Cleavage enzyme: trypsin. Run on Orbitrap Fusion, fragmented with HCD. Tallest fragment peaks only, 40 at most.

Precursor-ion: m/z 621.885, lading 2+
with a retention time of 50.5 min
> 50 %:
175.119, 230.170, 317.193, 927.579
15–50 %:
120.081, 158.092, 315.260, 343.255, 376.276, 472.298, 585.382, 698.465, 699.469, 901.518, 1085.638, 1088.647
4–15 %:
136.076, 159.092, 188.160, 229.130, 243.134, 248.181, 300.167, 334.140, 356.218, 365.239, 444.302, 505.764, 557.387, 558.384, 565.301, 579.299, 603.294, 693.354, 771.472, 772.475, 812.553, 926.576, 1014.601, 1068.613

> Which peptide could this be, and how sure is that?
{"[+229.1629]-IELLIDAAR": "confident"}

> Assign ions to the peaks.
230.170 -> tag ion, 317.193 -> y3+, 175.119 -> y1+, 698.465 -> b4+, 472.298 -> b2+, 585.382 -> b3+, 343.255 -> b1+, 158.092 -> y1-NH3+, 315.260 -> a1+, 926.576 -> b6+, 229.130 -> y2-NH3+, 771.472 -> y7+, 243.134 -> int EL, 356.218 -> int ELL, 444.302 -> a2+, 300.167 -> y3-NH3+, 557.387 -> a3+